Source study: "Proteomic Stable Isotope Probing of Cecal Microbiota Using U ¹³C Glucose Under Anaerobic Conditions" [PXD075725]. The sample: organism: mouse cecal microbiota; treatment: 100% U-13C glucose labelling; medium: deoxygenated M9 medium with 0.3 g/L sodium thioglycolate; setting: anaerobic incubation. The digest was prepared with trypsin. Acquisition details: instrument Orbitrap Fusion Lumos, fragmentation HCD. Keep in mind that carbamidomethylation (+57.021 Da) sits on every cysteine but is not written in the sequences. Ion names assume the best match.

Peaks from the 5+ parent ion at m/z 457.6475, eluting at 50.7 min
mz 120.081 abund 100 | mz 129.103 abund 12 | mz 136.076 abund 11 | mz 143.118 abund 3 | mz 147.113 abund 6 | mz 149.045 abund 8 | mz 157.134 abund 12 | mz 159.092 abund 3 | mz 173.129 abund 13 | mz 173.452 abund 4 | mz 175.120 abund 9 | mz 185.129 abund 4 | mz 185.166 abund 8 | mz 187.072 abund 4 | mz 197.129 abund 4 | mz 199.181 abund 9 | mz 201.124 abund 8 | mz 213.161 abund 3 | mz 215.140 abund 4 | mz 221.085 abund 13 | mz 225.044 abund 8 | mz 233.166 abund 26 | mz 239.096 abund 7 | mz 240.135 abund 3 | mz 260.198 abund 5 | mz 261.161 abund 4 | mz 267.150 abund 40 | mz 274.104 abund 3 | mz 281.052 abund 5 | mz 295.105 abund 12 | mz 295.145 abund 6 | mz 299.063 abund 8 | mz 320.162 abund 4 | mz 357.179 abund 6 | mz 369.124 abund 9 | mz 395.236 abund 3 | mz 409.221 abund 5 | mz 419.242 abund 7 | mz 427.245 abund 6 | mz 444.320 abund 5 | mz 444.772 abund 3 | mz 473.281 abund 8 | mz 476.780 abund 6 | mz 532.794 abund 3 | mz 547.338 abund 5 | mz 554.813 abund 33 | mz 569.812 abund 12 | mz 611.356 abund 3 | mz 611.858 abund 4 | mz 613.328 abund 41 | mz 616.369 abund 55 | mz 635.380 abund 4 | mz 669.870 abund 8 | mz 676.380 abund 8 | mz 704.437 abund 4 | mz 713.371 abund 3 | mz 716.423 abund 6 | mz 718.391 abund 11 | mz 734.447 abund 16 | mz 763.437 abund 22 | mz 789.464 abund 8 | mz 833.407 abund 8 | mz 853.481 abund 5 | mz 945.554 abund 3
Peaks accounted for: y1 +R 175.120 | y5 716.423 | y6 +H 853.481 | y6++ 427.245 | y7++ +V 476.780 | y9++ +GE 569.812 | y10++ +S 613.328 | y10+++ 409.221 | y11++ +I 669.870 | b7 833.407 | internal SGE 274.104 | imm(F) 120.081 | imm(W) 159.092
Sequence: FKELEGEIISGEVHQVWKR
Chance of being right: 90%
Formula: C104H162N28O30; Error: -0.0 ppm; Cleavages seen: 8 of 18
Apparently also in the isolation window: FIYGVLEKPFR [z=3] - b2 261.161 | y3 419.242 | y4 547.338 | y5 676.380 | y6 789.464 | y8 945.554